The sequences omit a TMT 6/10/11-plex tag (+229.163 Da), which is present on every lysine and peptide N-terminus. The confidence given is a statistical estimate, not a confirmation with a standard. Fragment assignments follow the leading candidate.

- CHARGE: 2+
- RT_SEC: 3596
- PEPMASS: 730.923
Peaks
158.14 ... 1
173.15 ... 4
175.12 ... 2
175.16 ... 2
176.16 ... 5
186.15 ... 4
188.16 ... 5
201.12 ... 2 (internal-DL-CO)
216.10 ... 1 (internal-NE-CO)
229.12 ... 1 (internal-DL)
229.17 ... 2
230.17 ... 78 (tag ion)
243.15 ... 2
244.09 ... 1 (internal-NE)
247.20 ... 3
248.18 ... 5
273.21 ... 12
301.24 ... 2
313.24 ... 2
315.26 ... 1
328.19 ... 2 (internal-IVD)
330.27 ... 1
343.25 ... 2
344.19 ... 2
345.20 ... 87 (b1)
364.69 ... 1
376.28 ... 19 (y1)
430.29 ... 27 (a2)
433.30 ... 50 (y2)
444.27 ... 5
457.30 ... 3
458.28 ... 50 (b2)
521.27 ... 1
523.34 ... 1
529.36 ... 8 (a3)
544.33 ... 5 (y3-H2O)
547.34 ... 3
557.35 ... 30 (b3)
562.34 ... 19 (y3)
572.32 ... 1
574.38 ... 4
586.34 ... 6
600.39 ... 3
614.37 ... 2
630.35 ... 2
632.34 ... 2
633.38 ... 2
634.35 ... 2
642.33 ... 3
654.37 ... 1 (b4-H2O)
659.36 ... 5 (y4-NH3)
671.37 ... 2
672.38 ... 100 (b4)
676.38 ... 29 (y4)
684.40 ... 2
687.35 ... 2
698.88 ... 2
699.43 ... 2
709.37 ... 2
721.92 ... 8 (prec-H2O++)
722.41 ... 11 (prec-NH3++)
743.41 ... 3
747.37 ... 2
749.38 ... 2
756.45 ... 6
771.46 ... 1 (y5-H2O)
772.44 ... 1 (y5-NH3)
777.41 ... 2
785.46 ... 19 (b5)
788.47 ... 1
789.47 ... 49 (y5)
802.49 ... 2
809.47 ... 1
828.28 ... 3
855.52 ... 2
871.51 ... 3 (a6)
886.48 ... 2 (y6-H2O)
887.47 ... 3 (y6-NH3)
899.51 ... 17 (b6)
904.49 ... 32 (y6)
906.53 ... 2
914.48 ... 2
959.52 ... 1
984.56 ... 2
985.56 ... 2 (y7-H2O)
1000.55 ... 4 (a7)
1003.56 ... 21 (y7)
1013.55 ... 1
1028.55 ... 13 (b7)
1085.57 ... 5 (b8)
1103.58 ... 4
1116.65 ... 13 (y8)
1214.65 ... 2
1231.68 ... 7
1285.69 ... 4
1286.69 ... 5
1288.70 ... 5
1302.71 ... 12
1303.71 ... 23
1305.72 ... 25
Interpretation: DIVDLNEGK
Confidence: 99%
Mods: only the fixed ones; Molecular formula: C58[13C]8H111N13[15N]2O21; Share of listed intensity explained: 76%; Bonds covered: 8 of 8; Residues the ladder does not order: none

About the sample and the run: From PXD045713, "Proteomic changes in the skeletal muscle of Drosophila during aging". The sample comes from Drosophila melanogaster. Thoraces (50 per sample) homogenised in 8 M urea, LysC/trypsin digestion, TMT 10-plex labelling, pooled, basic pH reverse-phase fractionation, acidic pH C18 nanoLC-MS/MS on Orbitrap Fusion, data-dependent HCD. Experimental condition: run type: fraction series; strain: w1118; material: thorax (skeletal muscle), male; mixed conditions: age 1 week and 8 weeks; fraction: 7. Digestion was done with trypsin. Mass spectrometer: Orbitrap Fusion. Fragmentation method: HCD.